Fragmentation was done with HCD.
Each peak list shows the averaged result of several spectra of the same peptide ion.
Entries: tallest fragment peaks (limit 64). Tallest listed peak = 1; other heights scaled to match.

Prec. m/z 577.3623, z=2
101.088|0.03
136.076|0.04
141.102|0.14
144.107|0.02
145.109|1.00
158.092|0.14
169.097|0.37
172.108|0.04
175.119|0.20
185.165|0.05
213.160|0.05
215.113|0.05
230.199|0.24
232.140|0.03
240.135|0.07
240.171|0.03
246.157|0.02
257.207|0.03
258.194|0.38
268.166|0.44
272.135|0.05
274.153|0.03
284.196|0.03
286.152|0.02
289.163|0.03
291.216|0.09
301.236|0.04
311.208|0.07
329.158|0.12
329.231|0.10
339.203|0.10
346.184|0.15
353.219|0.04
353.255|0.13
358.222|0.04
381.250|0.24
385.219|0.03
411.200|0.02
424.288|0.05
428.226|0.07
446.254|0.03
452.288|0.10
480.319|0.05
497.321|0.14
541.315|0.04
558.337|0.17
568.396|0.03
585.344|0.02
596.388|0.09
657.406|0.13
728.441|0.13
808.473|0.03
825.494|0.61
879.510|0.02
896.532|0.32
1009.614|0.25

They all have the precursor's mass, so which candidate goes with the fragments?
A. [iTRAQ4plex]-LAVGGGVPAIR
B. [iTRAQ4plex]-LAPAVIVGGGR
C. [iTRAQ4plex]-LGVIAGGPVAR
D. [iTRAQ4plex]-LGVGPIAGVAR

Candidate B, [iTRAQ4plex]-LAPAVIVGGGR.

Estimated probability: 99%
Labelled peaks:
mz,ion
141.102,AP-CO internal
145.109,whole tag
158.092,y1-NH3
169.097,AP internal
175.119,y1
185.165,VI-CO internal
213.160,VI internal
215.113,y2-NH3
230.199,a1
232.140,y2
240.135,APA internal
258.194,b1
268.166,PAV internal
272.135,y3-NH3
284.196,AVI internal
289.163,y3
301.236,a2
329.158,y4-NH3
329.231,b2
339.203,APAV internal
346.184,y4
381.250,PAVI internal
428.226,y5-NH3
480.319,PAVIV internal
497.321,b4
541.315,y6-NH3
558.337,y6
568.396,a5
596.388,b5
657.406,y7
728.441,y8
808.473,y9-NH3
825.494,y9
879.510,y10-NH3
896.532,y10